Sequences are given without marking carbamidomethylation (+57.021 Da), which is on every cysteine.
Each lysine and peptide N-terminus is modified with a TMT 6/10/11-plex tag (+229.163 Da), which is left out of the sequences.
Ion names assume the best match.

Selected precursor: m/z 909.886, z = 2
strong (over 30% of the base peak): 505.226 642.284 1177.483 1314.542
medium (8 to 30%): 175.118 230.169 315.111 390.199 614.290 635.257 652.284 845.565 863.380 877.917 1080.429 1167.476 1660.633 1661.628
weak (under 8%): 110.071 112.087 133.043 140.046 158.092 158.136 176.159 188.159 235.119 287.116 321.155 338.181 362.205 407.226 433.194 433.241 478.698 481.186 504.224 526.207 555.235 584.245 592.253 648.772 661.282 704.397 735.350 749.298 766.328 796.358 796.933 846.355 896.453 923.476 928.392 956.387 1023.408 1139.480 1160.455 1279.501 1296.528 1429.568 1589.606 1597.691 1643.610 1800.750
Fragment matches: y1 at 175.118, y2 at 338.181, y4 at 555.235, y5 at 652.284, y6 at 766.328, y7 at 863.380, y8 at 1023.408, y9 at 1080.429, y10 at 1177.483, y11 at 1314.542, y12 at 1429.568, b1 at 390.199, b2 at 505.226, b3 at 642.284, b5 at 796.358, b6 at 956.387, b6^2 at 478.698, b8 at 1167.476, b8^2 at 584.245, b10^2 at 661.282, y1-17 at 158.092, y2-17 at 321.155, y3-17 at 481.186, y5-17 at 635.257, y6-17 at 749.298, y7-17 at 846.355, y10-17 at 1160.455, a1 at 362.205, a3 at 614.290, a6 at 928.392, int HP at 235.119, int PGC at 315.111, int PGCPN at 526.207, immonium H at 110.071, immonium R-17 at 112.087, immonium C(cam) at 133.043, tag ion at 230.169
Call: CDHPGCPNPGCYR
Conf.: very strong
Alternative assignments: -
Modifications: only the fixed ones | Formula: C71[13C]4H112N23[15N]O23S3 | Monoisotopic mass: 1817.7599 Da | Share of listed intensity explained: 76% | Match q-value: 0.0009 | From protein: protein-synthesizing GTPase (NEMVEDRAFT_v1g187927, A7SBR9) | Location: 88-100 | Neutral mass: 1817.757 Da | Stretches of unproven order: none

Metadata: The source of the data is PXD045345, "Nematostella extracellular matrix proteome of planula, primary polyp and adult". The sample originates from Nematostella vectensis. The digest was prepared with trypsin. The spectra were recorded on Q Exactive.